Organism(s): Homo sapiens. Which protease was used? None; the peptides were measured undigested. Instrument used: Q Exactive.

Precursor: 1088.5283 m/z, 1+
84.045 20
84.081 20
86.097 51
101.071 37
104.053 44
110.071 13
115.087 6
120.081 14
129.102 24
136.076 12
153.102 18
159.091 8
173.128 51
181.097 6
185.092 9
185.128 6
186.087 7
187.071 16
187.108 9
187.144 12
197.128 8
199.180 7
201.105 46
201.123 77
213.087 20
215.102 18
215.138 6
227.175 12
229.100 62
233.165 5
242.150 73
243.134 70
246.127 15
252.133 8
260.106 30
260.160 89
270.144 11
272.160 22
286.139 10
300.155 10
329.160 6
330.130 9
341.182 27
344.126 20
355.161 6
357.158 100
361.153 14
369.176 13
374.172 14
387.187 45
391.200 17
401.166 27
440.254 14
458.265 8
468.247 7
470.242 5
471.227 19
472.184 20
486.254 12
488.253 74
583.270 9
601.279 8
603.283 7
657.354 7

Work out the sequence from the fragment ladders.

At charge 1+, a precursor m/z of 1088.5283 gives a neutral mass of 1087.521 Da.

For the y series, read from the C-terminus and start from water plus a proton (19.018):
y2 260.160: +241.142 = a gap, perhaps L/I + Q
y3 391.200: +131.040 = M
y4 488.253: +97.053 = P
y5 603.283: +115.030 = D
Last y -> MH+ (whole peptide): 485.25 = a gap (residues unknown)

Beginning at a proton (1.007), read the b ions from the N-terminus:
b2 201.123: +200.116 = a gap, perhaps L/I + S, or T + V
b3 272.160: +71.037 = A
b4 387.187: +115.027 = D
b5 486.254: +99.067 = V
b6 601.279: +115.025 = D

Combined: [200.116 Da]ADVDPM[241.142 Da]. These steps give only the mass of each gap.

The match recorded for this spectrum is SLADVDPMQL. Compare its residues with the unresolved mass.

- SL: calculated 200.116, observed 200.116
- QL: calculated 241.143, observed 241.142
Its calculated mass is 1087.522 Da, and the precursor gives 1087.521.

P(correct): 99%
Identified fragments:
- 84.045: imm(Q-NH3)
- 86.097: imm(L/I)
- 101.071: imm(Q)
- 104.053: imm(M)
- 173.128: a2
- 201.123: b2
- 242.150: y2-H2O
- 260.160: y2
- 272.160: b3
- 286.139: int ADV
- 300.155: int LAD
- 330.130: int DVD
- 344.126: int DPM
- 357.158: int PMQ
- 387.187: b4
- 391.200: y3
- 401.166: int ADVD
- 468.247: b5-H2O
- 470.242: y4-H2O
- 472.184: int DPMQ
- 486.254: b5
- 488.253: y4
- 583.270: b6-H2O
- 601.279: b6
- 603.283: y5